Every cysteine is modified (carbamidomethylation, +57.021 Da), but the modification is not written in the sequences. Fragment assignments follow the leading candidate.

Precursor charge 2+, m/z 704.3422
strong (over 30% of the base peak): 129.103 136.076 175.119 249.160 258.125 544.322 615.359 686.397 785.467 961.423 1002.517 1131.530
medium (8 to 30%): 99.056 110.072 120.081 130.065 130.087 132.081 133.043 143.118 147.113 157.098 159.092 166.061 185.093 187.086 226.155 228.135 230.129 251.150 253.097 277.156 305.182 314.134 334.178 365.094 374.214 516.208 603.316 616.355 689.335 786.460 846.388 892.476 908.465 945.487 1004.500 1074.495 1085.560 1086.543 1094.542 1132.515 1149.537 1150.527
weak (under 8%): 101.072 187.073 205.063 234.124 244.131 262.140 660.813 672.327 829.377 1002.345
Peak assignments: y1 +R at 175.119 | y5 at 603.316 | y7 +QD at 846.388 | y8 +D at 961.423 | y9 +I at 1074.495 | y10 +G at 1131.530 | b2 +YI at 277.156 | b3 +G at 334.178 | y7-NH3 at 829.377 | b6-H2O at 672.327 | a2 at 249.160 | imm. Q at 101.072 | imm. Y at 136.076
Match: YIGIDQDEDAIR
Match confidence: 0.95
Next best: none close
Error: +1.5 ppm; Matched intensity: 23%; Backbone bonds with an ion: 6 of 11; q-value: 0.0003; Observed mass: 1406.670 Da
Probably mixed in: AWM(+15.99)GCVAAGIAQR [z=2] - b2 at 258.125 | y3 at 374.214 | y5 at 544.322 | y6 at 615.359 | y7 at 686.397 | y8 at 785.467 | y10 at 1002.517

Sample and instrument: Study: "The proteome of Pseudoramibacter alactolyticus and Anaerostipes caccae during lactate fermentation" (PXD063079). The study's record names Anaerostipes caccae and Pseudoramibacter alactolyticus. Sample details: material: cells; time: mid-exponential phase. Cleaved with trypsin. Fragmentation: HCD; instrument: Q Exactive.